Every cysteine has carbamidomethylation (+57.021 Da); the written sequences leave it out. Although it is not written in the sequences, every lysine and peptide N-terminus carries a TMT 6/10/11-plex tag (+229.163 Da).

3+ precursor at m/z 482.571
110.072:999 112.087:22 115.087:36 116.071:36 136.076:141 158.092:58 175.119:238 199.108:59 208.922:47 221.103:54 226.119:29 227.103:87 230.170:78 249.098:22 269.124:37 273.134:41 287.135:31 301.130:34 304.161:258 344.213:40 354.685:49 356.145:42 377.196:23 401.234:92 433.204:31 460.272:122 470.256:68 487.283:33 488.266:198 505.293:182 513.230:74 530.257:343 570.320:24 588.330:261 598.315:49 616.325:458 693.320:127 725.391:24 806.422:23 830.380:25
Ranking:
1. GGGSQHYPEER | high
PTMs: only the fixed ones
Molecular formula: C58[13C]4H93N18[15N]O21
Matched intensity: 87%
Precursor neutral mass: 1444.691 Da
Order not shown by the fragments: G1-G2
Peak assignments:
y1: 175.119
y2: 304.161
y3: 433.204
y4: 530.257
y5: 693.320
y6: 830.380
b2: 344.213
b3: 401.234
b4: 488.266
b5: 616.325
b6^2: 377.196
y1-17: 158.092
y2-17: 287.135
y4-17: 513.230
b4-18: 470.256
b5-18: 598.315
a4: 460.272
a5: 588.330
internal PE-28: 199.108
internal PE: 227.103
internal HY-28: 273.134
internal HY: 301.130
internal PEE: 356.145
H immonium: 110.072
R-17 immonium: 112.087
Y immonium: 136.076
intact tag: 230.170

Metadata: Species: Homo sapiens. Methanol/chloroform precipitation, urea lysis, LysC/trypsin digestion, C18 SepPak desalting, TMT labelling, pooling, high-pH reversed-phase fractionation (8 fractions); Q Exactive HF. The sample: run type: fraction series; material: cells; fraction: 3. The digesting enzyme was trypsin. The fragmentation method was HCD, and the measurements were made on Q Exactive HF.